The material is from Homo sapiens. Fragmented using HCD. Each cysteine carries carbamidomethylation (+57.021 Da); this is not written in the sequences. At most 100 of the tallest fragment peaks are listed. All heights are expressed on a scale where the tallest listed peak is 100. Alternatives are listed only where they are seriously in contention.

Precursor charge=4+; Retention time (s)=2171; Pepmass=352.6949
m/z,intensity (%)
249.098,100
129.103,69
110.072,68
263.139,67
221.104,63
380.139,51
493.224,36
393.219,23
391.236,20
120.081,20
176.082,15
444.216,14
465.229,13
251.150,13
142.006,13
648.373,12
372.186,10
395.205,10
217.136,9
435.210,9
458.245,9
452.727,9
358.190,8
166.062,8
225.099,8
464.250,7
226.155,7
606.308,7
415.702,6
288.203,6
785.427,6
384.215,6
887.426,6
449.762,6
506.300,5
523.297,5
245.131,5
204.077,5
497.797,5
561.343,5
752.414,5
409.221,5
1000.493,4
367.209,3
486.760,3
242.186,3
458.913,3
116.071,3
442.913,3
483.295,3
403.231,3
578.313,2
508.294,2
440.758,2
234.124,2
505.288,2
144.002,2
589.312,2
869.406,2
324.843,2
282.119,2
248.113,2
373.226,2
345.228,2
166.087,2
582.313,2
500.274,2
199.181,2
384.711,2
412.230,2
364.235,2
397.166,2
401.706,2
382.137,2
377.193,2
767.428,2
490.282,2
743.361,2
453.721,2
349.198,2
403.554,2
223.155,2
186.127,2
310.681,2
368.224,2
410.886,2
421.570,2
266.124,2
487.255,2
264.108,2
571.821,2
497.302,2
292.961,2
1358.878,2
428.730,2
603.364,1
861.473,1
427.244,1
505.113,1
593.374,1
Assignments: 166.087 is y1; 263.139 is y2; 391.236 is y3; 561.343 is y5; 648.373 is y6; 785.427 is y7; 393.219 is y7++; 449.762 is y8++; 506.300 is y9++; 571.821 is y10++; 427.244 is y11+++; 266.124 is b2; 397.166 is b3; 452.727 is b8++; 245.131 is y2-H2O; 373.226 is y3-H2O; 767.428 is y7-H2O; 384.215 is y7-H2O++; 384.711 is y7-NH3++; 440.758 is y8-H2O++; 497.302 is y9-H2O++; 497.797 is y9-NH3++; 248.113 is b2-H2O; 249.098 is b2-NH3; 380.139 is b3-NH3; 493.224 is b4-NH3; 606.308 is b5-NH3; 743.361 is b6-NH3; 372.186 is b6-NH3++; 415.702 is b7-NH3++; 887.426 is b8-NH3; 444.216 is b8-NH3++; 1000.493 is b9-NH3; 223.155 is int IH-CO; 225.099 is int HS; 226.155 is int KP; 242.186 is int IK; 251.150 is int IH; 264.108 is int HSG-H2O; 282.119 is int HSG; 364.235 is int LIH; 395.205 is int IHSG; 110.072 is immonium H; 120.081 is immonium F
Likeliest peptide: QHMLIHSGIKPF (99%)
Elemental formula: C65H102N18O15S | Calculated mass: 1406.7493 Da | Source protein: Zinc finger and BTB domain-containing protein 44 (ZBTB44, Q8NCP5) | Position in protein: 416-427 | Protein's organism: Homo sapiens | Measured neutral mass: 1406.750 Da